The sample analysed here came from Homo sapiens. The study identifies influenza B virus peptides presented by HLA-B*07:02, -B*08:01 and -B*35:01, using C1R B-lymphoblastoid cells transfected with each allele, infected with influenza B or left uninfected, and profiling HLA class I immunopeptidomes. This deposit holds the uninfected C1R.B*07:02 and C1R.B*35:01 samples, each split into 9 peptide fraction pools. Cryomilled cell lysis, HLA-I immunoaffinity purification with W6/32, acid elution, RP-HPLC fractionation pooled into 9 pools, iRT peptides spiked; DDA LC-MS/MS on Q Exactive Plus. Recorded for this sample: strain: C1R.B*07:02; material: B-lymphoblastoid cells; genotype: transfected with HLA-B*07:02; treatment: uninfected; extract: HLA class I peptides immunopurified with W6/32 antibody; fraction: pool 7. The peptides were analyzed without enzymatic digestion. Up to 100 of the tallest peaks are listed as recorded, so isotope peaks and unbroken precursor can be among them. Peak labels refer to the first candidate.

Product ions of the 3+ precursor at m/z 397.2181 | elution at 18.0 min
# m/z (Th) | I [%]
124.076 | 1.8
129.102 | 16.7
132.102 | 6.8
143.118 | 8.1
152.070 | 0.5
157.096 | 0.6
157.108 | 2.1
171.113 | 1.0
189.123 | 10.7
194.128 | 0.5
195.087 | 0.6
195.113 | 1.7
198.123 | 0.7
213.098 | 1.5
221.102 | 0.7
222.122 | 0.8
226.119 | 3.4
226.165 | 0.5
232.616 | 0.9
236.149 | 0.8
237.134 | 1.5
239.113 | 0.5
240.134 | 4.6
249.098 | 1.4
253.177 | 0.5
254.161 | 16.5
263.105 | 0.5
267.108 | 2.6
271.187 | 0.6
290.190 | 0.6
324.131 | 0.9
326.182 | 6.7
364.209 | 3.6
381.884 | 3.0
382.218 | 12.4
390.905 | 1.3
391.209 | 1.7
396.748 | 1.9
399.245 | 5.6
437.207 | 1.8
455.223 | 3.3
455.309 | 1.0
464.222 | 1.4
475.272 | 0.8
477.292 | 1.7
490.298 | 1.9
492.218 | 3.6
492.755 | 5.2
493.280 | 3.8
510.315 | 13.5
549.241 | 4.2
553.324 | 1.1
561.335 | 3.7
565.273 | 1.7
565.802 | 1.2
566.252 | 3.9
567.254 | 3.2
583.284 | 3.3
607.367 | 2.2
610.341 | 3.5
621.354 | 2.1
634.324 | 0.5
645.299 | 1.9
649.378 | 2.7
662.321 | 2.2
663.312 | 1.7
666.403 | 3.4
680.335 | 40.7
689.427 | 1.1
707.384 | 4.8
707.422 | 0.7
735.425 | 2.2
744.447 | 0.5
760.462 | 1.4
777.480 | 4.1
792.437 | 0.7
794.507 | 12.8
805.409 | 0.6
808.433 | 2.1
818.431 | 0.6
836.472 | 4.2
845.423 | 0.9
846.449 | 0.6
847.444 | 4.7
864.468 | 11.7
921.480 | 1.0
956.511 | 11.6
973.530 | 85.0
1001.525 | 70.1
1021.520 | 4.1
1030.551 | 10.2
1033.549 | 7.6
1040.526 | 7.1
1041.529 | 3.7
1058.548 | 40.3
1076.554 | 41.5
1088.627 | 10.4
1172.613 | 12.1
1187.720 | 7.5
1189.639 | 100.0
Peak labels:
132.102,y1 +L
189.123,y2 +G
326.182,y3 +H
455.223,y4 +E
583.284,y5 +Q
680.335,y6 +P
808.433,y7 +K
1033.549,y9 +PQ
254.161,b2 +RP
382.218,b3 +Q
510.315,b4 +K
607.367,b5 +P
735.425,b6 +Q
864.468,b7 +E
1001.525,b8 +H
1058.548,b9 +G
171.113,y2-18
565.273,y5-18
566.252,y5-17
662.321,y6-18
663.312,y6-17
236.149,b2-18
237.134,b2-17
364.209,b3-18
847.444,b7-17
492.755,b8-17^2
226.165,a2
836.472,a7
973.530,a8
1030.551,a9
1189.639,precursor
195.087,HG internal
198.123,PQ-28 internal
226.119,PQ internal
239.113,EH-28 internal
249.098,EH-18 internal
267.108,EH internal
324.131,EHG internal
492.218,PQEH internal
549.241,PQEHG internal
Best match: RPQKPQEHGL (prob. 99%)
Mods: none; Chemical formula: C51H84N18O15; Theoretical neutral mass: 1188.6364 Da; Explained intensity: 69%; Protein match: Protein SFI1 homolog (SFI1, A8K8P3); Protein positions: 1023-1032; Observed mass: 1188.632 Da; Residues whose order the peaks leave open: none